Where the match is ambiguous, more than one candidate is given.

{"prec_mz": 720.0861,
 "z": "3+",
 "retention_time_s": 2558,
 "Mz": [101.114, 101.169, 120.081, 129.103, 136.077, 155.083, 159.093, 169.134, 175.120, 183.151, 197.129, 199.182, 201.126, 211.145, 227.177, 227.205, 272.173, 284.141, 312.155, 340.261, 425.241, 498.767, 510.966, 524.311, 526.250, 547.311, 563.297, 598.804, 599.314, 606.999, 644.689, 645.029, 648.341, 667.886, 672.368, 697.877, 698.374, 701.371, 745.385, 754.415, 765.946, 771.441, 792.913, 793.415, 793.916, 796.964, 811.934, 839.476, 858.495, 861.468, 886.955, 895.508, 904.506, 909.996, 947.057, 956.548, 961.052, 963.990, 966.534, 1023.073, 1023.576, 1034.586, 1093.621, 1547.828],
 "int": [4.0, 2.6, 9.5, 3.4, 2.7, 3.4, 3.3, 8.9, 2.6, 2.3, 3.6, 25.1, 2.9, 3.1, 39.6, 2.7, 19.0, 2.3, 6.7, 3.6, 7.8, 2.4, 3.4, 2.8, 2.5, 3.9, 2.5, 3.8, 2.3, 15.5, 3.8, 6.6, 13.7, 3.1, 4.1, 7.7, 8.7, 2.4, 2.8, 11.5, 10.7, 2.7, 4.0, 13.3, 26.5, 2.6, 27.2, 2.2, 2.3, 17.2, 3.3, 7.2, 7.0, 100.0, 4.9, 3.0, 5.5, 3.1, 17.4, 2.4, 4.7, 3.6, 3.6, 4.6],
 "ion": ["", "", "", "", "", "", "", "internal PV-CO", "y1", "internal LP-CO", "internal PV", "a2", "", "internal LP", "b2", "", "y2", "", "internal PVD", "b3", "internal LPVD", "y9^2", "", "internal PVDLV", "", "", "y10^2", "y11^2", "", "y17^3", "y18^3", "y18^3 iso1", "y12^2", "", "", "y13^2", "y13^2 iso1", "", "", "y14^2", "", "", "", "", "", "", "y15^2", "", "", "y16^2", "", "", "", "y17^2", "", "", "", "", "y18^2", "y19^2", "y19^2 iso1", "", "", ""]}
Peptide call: LLLPVDLVVAEAARPEAEPR - confident
Precursor mass error: +9.6 ppm | Matched intensity: 68% | Bonds covered: 13 of 19 | Source protein: Phosphoglycerate kinase (pgk, A0A1M6C497) | Location: 260-279

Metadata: Sample conditions: material: cells; genotype: wild type; treatment: electron donor: methanol; dose: 20 mM; medium: sulfate basal medium with cobalt and vitamin B12; time: mid-exponential phase. The enzyme used for digestion was trypsin. Spectra were acquired by HCD fragmentation; the instrument was Orbitrap Exploris 480.